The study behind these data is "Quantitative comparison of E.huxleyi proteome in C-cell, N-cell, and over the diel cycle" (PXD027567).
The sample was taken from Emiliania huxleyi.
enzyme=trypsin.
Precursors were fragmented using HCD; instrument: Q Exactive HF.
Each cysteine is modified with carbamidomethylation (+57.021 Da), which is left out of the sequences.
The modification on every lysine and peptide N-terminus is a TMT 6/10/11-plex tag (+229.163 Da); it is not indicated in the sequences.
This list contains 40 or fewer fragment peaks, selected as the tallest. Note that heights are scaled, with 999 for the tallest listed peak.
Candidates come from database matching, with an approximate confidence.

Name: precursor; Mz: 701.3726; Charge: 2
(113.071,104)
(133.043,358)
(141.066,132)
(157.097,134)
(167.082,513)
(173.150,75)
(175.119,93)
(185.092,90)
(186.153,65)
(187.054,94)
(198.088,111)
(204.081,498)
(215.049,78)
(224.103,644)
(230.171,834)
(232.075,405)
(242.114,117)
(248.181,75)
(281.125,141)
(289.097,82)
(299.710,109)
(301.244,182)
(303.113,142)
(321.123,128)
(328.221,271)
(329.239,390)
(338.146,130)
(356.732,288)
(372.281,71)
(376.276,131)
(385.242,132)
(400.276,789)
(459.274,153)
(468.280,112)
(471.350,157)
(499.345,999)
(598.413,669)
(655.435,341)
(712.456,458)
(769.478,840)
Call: VAVVGGGPSGACAA
Probability: 0.99
Chemical formula: C56[13C]4H101N16[15N]O19S; Explained intensity: 79%; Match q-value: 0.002; Order not fixed by the main ion series: P8-A11, C12-A14
Annotated peaks: y(3) at 321.123; b(1) at 329.239; b(2) at 400.276; b(3) at 499.345; b(4) at 598.413; b(5) at 655.435; b(6) at 712.456; b(7) at 769.478; y(3)-18 at 303.113; a(1) at 301.244; a(2) at 372.281; a(3) at 471.350; VG internal at 157.097; PS-18 internal at 167.082; PS internal at 185.092; AC-28 internal at 204.081; GPS-18 internal at 224.103; AC internal at 232.075; GPS internal at 242.114; GAC internal at 289.097; C(cam) immonium at 133.043; tag ion at 230.171